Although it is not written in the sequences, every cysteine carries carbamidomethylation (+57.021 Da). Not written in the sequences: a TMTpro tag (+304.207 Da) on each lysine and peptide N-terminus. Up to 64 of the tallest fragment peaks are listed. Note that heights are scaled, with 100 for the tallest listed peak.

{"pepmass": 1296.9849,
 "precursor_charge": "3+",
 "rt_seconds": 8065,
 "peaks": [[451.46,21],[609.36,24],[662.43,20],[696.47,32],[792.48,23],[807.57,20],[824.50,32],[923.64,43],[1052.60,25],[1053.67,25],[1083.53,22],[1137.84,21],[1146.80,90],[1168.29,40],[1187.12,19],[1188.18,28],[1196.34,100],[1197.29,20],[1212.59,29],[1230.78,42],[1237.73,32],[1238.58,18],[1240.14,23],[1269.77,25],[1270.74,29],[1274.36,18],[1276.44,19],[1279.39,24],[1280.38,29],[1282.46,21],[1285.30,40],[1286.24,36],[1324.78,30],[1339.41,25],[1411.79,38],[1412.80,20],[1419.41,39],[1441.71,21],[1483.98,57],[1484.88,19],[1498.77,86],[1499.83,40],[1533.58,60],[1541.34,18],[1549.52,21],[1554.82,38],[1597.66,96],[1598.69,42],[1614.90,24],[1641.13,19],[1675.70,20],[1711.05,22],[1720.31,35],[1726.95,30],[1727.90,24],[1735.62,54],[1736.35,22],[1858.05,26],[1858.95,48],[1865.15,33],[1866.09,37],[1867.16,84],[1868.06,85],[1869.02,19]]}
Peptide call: not identified
Observed mass: 3887.933 Da

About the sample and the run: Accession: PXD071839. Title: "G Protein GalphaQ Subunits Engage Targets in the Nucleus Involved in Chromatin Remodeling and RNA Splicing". The sample material stems from Homo sapiens. Conditions of this sample: strain: HEK293A; material: cells; extract: streptavidin pulldown of biotinylated proteins; multiplexed conditions: Galphaq(Q209L)-TurboID, Galphaq(wild type)-TurboID, TurboID-CaaX control. Cleaved with trypsin. Fragment spectra were generated by CID and measured on Orbitrap Fusion. The fragment scans are low resolution (about ±0.5 m/z).